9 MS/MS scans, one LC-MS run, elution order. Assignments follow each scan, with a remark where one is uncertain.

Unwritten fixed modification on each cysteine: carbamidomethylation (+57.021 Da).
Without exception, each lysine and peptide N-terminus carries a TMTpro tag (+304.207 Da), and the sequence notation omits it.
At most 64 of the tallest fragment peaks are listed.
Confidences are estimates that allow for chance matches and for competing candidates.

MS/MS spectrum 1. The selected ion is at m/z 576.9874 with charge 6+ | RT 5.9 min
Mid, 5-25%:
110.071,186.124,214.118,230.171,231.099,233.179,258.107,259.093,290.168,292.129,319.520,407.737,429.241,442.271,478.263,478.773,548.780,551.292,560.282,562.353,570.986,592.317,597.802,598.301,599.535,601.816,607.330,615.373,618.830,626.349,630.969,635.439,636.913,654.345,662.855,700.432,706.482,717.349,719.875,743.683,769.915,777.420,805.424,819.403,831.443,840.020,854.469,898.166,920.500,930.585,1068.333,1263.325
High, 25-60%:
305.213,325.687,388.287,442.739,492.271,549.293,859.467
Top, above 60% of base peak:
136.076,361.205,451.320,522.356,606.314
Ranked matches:
* HHAAYVNNLNVTEEKYQEALAK isolated at M+2, probability 0.99
Intensity explained: 62%; Cleavages seen: 15 of 21; Source protein: Superoxide dismutase [Mn], mitochondrial (SOD2, P04179); Protein's organism: Homo sapiens
Fragment matches: y1 451.320, y2 522.356, y3 635.439, y4 706.482, b1 442.271, b2++ 290.168, b3++ 325.687, b4++ 361.205, b5++ 442.739, b6++ 492.271, b7++ 549.293, b8++ 606.314, b9++ 662.855, b10++ 719.875, b16+++ 831.443, b8-NH3++ 597.802, b9-NH3++ 654.345, int(VN-CO) 186.124, int(VN) 214.118, int(QE) 258.107, int(EE) 259.093, int(YQ) 292.129, int(EK) 562.353, imm(H) 110.071, imm(Y) 136.076, cleaved tag 305.213, b8-NH3++ isotope 598.301

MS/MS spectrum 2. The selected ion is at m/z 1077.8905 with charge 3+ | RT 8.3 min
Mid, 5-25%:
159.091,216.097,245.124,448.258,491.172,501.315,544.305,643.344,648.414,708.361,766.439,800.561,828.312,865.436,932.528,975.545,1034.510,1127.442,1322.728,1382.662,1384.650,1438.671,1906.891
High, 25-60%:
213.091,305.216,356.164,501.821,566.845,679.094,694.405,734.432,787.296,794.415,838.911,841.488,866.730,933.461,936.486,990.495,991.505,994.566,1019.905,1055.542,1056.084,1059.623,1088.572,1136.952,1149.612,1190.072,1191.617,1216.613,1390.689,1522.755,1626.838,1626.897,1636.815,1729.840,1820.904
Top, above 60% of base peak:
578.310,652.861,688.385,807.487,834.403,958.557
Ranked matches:
* KYTMGDAPDYDRSQ(+0.98)WLNEK isolated at M+1, probability 0.80
Fragment matches: y3 694.405, y4 807.487, b3++ 501.315, b4++ 566.845, b6++ 652.861, b7++ 688.385, b9++ 794.415, b11++ 933.461, b18++ 1390.689, y5-H2O 975.545, y7-H2O 1191.617, y10-NH3 1626.838, imm(W) 159.091, cleaved tag 305.216, b3++ isotope 501.821

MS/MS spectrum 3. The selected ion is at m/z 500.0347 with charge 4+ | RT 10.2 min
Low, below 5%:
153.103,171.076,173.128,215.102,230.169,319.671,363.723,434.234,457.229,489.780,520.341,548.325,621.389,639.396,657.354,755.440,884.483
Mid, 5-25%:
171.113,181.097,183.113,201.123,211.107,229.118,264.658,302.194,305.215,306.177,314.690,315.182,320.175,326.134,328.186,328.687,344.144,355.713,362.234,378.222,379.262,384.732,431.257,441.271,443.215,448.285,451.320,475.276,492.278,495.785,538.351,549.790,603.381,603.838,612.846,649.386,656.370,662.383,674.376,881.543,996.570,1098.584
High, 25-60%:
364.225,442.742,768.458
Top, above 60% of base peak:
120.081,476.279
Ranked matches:
* GNPTVEVDLFT(-18.01)SK, probability 0.35
* GNPT(-18.01)VEVDLFTSK, probability 0.25
* GNPTVE(-18.01)VDLFTSK, probability 0.15
Fragment matches under the best match: y1 451.320, y2 538.351, y3 621.389, y4 768.458, y4++ 384.732, y5 881.543, y5++ 441.271, y6 996.570, y7++ 548.325, y8++ 612.846, y9++ 662.383, b1 362.234, b2 476.279, b4 674.376, y2-H2O 520.341, y3-H2O 603.381, y3-H2O++ 302.194, y6-H2O++ 489.780, y8-H2O++ 603.838, b4-H2O 656.370, b4-NH3 657.354, b5-H2O 755.440, b6-H2O 884.483, b8-H2O 1098.584, a2 448.285, precursor-NH3++++ 495.785, int(T(-18.01)S) 171.076, int(TV-CO) 173.128, int(TV-H2O) 183.113, int(TV) 201.123, int(VE-H2O) 211.107, int(VD) 215.102, int(VE) 229.118, int(EVD-H2O) 326.134, int(VEV) 328.186, int(EVD) 344.144, int(VEVD) 443.215, int(EVDL) 457.229, imm(F) 120.081, cleaved tag 305.215

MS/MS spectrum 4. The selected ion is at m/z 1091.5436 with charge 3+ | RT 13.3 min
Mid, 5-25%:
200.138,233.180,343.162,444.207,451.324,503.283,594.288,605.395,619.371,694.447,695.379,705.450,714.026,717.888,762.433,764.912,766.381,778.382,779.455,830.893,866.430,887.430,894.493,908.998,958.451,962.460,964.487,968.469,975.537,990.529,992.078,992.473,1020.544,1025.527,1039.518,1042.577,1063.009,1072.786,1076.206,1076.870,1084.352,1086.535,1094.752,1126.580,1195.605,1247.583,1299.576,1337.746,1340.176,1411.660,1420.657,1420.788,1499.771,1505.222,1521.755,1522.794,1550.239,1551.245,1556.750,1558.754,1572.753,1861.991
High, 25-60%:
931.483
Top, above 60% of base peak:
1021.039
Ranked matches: no reliable match

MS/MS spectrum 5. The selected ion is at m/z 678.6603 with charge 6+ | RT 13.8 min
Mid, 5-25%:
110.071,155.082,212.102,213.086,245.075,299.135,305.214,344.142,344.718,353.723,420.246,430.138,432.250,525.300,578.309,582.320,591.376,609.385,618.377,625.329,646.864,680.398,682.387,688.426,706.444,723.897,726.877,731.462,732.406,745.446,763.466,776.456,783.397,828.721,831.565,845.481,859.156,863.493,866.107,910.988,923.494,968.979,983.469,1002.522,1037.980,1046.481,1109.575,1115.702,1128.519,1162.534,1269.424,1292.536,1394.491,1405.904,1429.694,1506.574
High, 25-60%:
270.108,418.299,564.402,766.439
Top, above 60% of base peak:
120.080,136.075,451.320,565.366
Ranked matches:
* LFPNSLDQTDMHGDSEYNIMFGPDICGPGTK isolated at M+2, probability 0.85
* LFPNSLDQTDMHGDSEYN(+0.98)IMFGPDICGPGTK isolated at M+1, probability 0.05
Intensity explained: 59%; Cleavages seen: 11 of 30; Source protein: Calreticulin (CALR, P27797); Protein's organism: Homo sapiens
Fragment matches under the best match: y1 451.320, y3 609.385, y4 706.444, y4++ 353.723, y5 763.466, y6 923.494, y11++ 726.877, b1 418.299, b2 565.366, b4 776.456, b5 863.493, b16++ 1046.481, y3-H2O 591.376, y4-H2O 688.426, y4-H2O++ 344.718, y5-H2O 745.446, y12-H2O++ 783.397, b5-H2O 845.481, b16-NH3++ 1037.980, int(GP) 155.082, int(PN) 212.102, int(PD) 213.086, int(GPD) 270.108, int(PNS) 299.135, imm(H) 110.071, imm(F) 120.080, imm(Y) 136.075, cleaved tag 305.214

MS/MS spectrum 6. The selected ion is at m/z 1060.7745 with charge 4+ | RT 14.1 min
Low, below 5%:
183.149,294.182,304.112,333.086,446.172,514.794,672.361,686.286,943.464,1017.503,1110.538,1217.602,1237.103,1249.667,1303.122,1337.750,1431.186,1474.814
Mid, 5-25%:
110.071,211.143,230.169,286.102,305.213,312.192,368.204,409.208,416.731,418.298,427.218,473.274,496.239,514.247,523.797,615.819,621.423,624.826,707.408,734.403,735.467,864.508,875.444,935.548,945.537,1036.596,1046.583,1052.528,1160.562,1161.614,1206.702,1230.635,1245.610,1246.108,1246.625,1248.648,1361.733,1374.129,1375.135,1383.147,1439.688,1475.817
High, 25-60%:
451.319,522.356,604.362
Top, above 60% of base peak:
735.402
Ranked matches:
* IGEMPLTDSILCDGLTDAFHNCHMGITAENVAK isolated at M+1, probability 0.99
Intensity explained: 79%; Cleavages seen: 25 of 32; Source protein: Acetyl-CoA acetyltransferase, cytosolic (ACAT2, Q9BWD1); Protein's organism: Homo sapiens
Fragment matches: y1 451.319, y2 522.356, y3 621.423, y4 735.467, y5 864.508, y6 935.548, y7 1036.596, y9 1206.702, y10 1337.750, y14++ 943.464, y16++ 1052.528, y18++ 1160.562, y20++ 1245.610, y23++ 1439.688, b1 418.298, b3 604.362, b4 735.402, b6 945.537, b7 1046.583, b8 1161.614, b9 1248.648, b10 1361.733, b11 1474.814, b20++ 1246.108, b21++ 1303.122, b22++ 1383.147, b9-H2O 1230.635, b20-H2O++ 1237.103, b22-H2O++ 1374.129, a4 707.408, int(PL-CO) 183.149, int(PL) 211.143, int(TDS-H2O) 286.102, int(PLT-H2O) 294.182, int(TDS) 304.112, int(PLT) 312.192, int(CDG) 333.086, int(PLTD) 427.218, int(LCDG) 446.172, int(PLTDS) 514.247, imm(H) 110.071, cleaved tag 305.213, b11 isotope 1475.817

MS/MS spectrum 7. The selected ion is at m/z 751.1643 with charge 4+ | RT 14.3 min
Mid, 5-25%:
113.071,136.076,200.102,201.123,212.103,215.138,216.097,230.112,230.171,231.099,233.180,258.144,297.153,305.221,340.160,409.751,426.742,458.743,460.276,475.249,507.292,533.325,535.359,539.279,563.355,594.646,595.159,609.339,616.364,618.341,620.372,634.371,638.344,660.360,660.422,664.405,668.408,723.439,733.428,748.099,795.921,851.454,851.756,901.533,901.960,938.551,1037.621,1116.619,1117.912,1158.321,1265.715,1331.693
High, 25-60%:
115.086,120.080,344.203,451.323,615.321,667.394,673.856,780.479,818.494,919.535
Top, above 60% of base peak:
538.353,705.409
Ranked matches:
* EVTALTSQTEMLRAQ(+0.98)VSALESK, probability 0.65
* EVTALTSQTEMLRAQVSALESK isolated at M+1, probability 0.20
Source protein: CAP-Gly domain-containing linker protein 2 (CLIP2, Q9UDT6); Protein's organism: Homo sapiens
Fragment matches under the best match: y1 451.323, y2 538.353, y3 667.394, y4 780.479, y6 938.551, y7 1037.621, b2 533.325, b3 634.371, b4 705.409, b5 818.494, b6 919.535, b3-H2O 616.364, b6-H2O 901.533, b8-H2O 1116.619, int(VSA) 258.144

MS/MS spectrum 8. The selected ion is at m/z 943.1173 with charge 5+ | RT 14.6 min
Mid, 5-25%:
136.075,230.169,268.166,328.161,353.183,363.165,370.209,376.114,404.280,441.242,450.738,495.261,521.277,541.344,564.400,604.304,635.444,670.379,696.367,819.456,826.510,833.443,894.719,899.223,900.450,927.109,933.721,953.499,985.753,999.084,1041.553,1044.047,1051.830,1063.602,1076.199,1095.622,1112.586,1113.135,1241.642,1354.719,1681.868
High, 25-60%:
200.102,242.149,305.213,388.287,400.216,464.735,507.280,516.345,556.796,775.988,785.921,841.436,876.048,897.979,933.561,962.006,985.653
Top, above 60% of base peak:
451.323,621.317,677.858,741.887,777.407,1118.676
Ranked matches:
* VHEEEIAELQAQIQYAQISVEMDVTKPDLSAALK isolated at M+2, probability 0.99
Intensity explained: 72%; Cleavages seen: 25 of 33; Source protein: Neurofilament light polypeptide (NEFL, P07196); Protein's organism: Homo sapiens
Fragment matches: y1 451.323, y2 564.400, y3 635.444, y8 1118.676, y9++ 775.988, y10++ 826.510, y11++ 876.048, y12++ 933.561, y13++ 999.084, y14++ 1063.602, y15++ 1113.135, b1 404.280, b2 541.344, b3 670.379, b4++ 400.216, b5++ 464.735, b6 1041.553, b6++ 521.277, b7 1112.586, b7++ 556.796, b8 1241.642, b8++ 621.317, b9 1354.719, b9++ 677.858, b10++ 741.887, b11++ 777.407, b12 1681.868, b12++ 841.436, b13++ 897.979, b14++ 962.006, b14-NH3++ 953.499, int(QA) 200.102, int(LQ) 242.149, int(QAQ) 328.161, int(QYA) 363.165, int(QIQ) 370.209, int(EMD) 376.114, int(LQAQ) 441.242, imm(Y) 136.075, cleaved tag 305.213

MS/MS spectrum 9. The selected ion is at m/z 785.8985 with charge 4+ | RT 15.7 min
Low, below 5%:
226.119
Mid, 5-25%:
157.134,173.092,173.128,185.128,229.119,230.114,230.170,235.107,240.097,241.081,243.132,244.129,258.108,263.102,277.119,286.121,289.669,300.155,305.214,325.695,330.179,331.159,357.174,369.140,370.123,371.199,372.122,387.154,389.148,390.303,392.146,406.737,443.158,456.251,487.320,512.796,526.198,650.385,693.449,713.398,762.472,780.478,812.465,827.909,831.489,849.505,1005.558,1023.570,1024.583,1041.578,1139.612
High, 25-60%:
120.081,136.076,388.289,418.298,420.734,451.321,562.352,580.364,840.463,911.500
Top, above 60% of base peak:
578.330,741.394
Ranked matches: unknown

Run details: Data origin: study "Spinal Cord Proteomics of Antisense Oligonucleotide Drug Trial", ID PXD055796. Biological source: Homo sapiens. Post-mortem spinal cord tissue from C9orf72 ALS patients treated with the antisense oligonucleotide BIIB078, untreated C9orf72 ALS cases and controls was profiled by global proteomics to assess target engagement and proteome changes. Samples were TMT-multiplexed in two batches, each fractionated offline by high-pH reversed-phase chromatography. The peptides come from proteins digested with trypsin. Tandem mass spectra were obtained on Orbitrap Astral by means of HCD fragmentation.